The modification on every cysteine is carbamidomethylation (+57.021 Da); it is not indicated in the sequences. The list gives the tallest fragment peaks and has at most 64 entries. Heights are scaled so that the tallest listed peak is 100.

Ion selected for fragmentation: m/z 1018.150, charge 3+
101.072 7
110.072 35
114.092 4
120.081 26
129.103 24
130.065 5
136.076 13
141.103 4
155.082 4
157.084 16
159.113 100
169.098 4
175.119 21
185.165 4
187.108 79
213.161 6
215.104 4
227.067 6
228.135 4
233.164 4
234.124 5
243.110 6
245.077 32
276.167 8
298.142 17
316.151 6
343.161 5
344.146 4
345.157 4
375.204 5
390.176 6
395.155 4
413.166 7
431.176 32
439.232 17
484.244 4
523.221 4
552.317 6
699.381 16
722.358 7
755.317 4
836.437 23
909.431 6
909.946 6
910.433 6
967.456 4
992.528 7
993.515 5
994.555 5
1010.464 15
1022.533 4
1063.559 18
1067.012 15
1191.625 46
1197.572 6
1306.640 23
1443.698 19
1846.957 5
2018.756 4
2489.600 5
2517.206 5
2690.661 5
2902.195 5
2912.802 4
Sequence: SVEDVQNFLSDCTIHDGAAGVHFIYTR at M+1 (prob. 0.90)
Modifications: only the fixed ones
Formula: C133H199N37O44S
Source protein: Heterogeneous nuclear ribonucleoprotein F (HNRNPF, P52597)
Location: 23-49
Neutral mass: 3051.428 Da (M+1 peak)
Residues whose order the peaks leave open: S1-V2, V5-Q6, N7-F8, S10-D11, C12-I14, G17-A18, G20-V21
Explained peaks:
| m/z | ion |
|---|---|
| 175.119 | y1 |
| 276.167 | y2 |
| 439.232 | y3 |
| 552.317 | y4 |
| 699.381 | y5 |
| 836.437 | y6 |
| 992.528 | y8 |
| 1063.559 | y9 |
| 1191.625 | y11 |
| 1306.640 | y12 |
| 1443.698 | y13 |
| 722.358 | y13(2+) |
| 909.431 | y16(2+) |
| 1010.464 | y18(2+) |
| 1067.012 | y19(2+) |
| 1197.572 | y21(2+) |
| 187.108 | b2 |
| 316.151 | b3 |
| 431.176 | b4 |
| 169.098 | b2-H2O |
| 298.142 | b3-H2O |
| 413.166 | b4-H2O |
| 755.317 | b7-NH3 |
| 159.113 | a2 |
| 215.104 | int. DV |
| 227.067 | int. ED-H2O |
| 228.135 | int. VQ |
| 243.110 | int. QN |
| 245.077 | int. ED |
| 343.161 | int. DVQ |
| 344.146 | int. VED |
| 375.204 | int. NFL |
| 390.176 | int. QNF |
| 101.072 | imm(Q) |
| 110.072 | imm(H) |
| 120.081 | imm(F) |
| 136.076 | imm(Y) |

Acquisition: The sample material stems from Homo sapiens. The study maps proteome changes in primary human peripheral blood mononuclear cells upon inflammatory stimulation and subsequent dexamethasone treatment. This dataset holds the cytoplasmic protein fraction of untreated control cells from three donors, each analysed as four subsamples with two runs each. Experimental condition: material: peripheral blood mononuclear cells; treatment: untreated control; extract: cytoplasmic proteins; method: LC-MS/MS, Q Exactive. Peptide fragmentation: HCD.